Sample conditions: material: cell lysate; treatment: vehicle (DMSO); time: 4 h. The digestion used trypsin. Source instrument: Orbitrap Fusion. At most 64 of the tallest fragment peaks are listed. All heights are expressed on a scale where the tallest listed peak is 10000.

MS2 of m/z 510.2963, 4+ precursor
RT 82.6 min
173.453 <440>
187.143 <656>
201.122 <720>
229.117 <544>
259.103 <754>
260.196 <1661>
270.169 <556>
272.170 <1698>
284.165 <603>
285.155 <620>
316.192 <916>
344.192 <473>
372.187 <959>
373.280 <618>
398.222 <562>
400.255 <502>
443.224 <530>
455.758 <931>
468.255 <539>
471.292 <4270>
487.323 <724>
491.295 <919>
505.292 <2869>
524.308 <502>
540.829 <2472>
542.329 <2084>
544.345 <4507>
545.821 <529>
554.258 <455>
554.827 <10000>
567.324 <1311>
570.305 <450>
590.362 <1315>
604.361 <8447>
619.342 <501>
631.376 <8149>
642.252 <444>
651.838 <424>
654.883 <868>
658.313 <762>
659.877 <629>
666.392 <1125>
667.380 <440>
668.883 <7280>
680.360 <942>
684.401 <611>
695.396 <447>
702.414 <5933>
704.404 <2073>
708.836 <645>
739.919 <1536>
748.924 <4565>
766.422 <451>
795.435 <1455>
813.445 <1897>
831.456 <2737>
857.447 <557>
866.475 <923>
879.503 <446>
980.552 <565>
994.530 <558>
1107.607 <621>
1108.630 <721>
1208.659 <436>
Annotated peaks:
  187.143 y3++
  201.122 int(VE-CO)
  229.117 int(VE)
  259.103 int(SGN)
  260.196 y2
  285.155 int(GNI)
  316.192 y6++
  372.187 int(SGNI)
  373.280 y3
  400.255 b4
  455.758 b9++
  468.255 int(PDRV)
  471.292 b5
  487.323 y4
  505.292 b10++
  542.329 b6
  544.345 y5
  545.821 b11-H2O++
  554.827 b11++
  567.324 int(PDRVV)
  604.361 b12++
  631.376 y6
  659.877 b13-H2O++
  666.392 int(PDRVVV)
  668.883 b13++
  684.401 y7-H2O
  695.396 b14-H2O++
  702.414 y7
  704.404 b14++
  739.919 y14-H2O++
  748.924 y14++
  813.445 y8-H2O
  831.456 y8
Leading candidate: KTLGAAPDRVVVEASGNIIK - firm, 99%
Mods: none
Chemical formula: C89H156N26O28
Calculated mass: 2037.1582 Da
Intensity explained: 78%
Bond coverage: 13 of 19
Protein: UPF0597 protein ABID13_002835 (ABID13_002835, A0A3E2VS49)
Organism: Enterocloster citroniae